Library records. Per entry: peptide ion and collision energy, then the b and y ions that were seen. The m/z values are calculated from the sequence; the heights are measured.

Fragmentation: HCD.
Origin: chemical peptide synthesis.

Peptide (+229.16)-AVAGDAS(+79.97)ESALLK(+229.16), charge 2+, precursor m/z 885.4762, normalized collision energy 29
(301.207, 580) b1
(376.276, 1000) y1
(400.276, 530) b2
(471.313, 390) b3
(489.360, 340) y2
(528.334, 100) b4
(602.444, 200) y3
(643.361, 770) b5
(673.481, 190) y4
(714.398, 180) b6
(760.513, 200) y5
(889.556, 160) y6
(1127.591, 60) y8
(1370.677, 40) y11
(1394.677, 60) b12

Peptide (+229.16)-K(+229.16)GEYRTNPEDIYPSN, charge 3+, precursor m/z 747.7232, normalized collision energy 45
(133.061, 210) y1
(220.093, 410) y2
(294.218, 20) b1++
(317.146, 460) y3
(322.728, 10) b2++
(387.250, 80) b3++
(468.781, 30) b4++
(480.209, 20) y4
(546.832, 60) b5++
(587.428, 80) b1
(597.356, 30) b6++
(644.450, 30) b2
(654.377, 90) b7++
(702.904, 20) b8++
(767.425, 130) b9++
(773.492, 110) b3
(824.938, 1000) b10++
(881.480, 30) b11++
(936.555, 30) b4
(1648.870, 20) b10

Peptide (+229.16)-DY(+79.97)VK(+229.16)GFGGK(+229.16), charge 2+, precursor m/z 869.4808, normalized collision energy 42
(345.197, 1000) b1
(376.276, 850) y1
(433.297, 350) y2
(490.319, 520) y3
(526.337, 160) y6++
(588.227, 600) b2
(637.387, 330) y4
(687.295, 250) b3
(694.409, 880) y5
(697.386, 230) y8++
(1044.553, 190) b4
(1051.666, 260) y6

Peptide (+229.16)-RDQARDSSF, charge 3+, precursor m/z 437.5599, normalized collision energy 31
(166.086, 1000) y1
(193.639, 110) b1++
(251.153, 808) b2++
(253.118, 178) y2
(315.182, 41) b3++
(350.701, 41) b4++
(428.751, 110) b5++
(486.265, 96) b6++
(501.298, 123) b2
(529.781, 96) b7++
(573.297, 68) b8++
(611.278, 68) y5
(682.315, 178) y6
(810.374, 397) y7
(925.401, 96) y8

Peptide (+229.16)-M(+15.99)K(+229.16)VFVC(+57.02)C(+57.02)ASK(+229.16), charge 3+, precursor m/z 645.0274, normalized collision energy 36
(347.691, 30) y4++
(367.735, 90) b2++
(376.276, 370) y1
(377.206, 60) b1
(417.270, 200) b3++
(427.707, 100) y5++
(463.308, 730) y2
(490.804, 420) b4++
(534.345, 630) y3
(540.338, 240) b5++
(620.353, 120) b6++
(694.376, 660) y4
(700.369, 90) b7++
(735.887, 50) b8++
(778.938, 370) y9++
(833.532, 30) b3
(854.406, 1000) y5
(953.475, 410) y6
(980.600, 40) b4
(1079.669, 30) b5
(1100.543, 340) y7
(1199.611, 140) y8
(1556.869, 130) y9

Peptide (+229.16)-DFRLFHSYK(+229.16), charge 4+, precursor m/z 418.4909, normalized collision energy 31
(270.173, 40) y2++
(313.689, 20) y3++
(324.687, 120) b3++
(345.197, 1000) b1
(349.198, 100) b6+++
(376.276, 820) y1
(378.208, 50) b7+++
(381.229, 100) b4++
(382.219, 50) y4++
(432.563, 20) b8+++
(442.922, 290) y8+++
(454.763, 420) b5++
(492.266, 20) b2
(512.295, 10) y6++
(523.293, 350) b6++
(539.339, 430) y2
(566.809, 90) b7++
(626.371, 330) y3
(648.340, 20) b8++
(908.519, 30) b5

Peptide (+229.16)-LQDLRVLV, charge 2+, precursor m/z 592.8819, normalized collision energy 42
(118.086, 10) y1
(231.170, 90) y2
(343.254, 240) b1
(428.266, 270) b5++
(471.313, 180) b2
(477.800, 40) b6++
(486.340, 40) y4
(534.342, 60) b7++
(586.340, 1000) b3
(599.424, 850) y5
(699.424, 110) b4
(714.451, 30) y6
(842.509, 90) y7

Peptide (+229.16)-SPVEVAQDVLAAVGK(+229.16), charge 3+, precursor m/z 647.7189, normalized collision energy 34
(317.202, 30) b1
(376.276, 300) y1
(433.297, 1000) y2
(513.323, 160) b3
(532.366, 450) y3
(603.403, 370) y4
(642.366, 240) b4
(674.440, 330) y5
(741.434, 390) b5
(787.524, 160) y6
(812.472, 270) b6
(940.530, 40) b7
(1055.557, 230) b8
(1154.625, 90) b9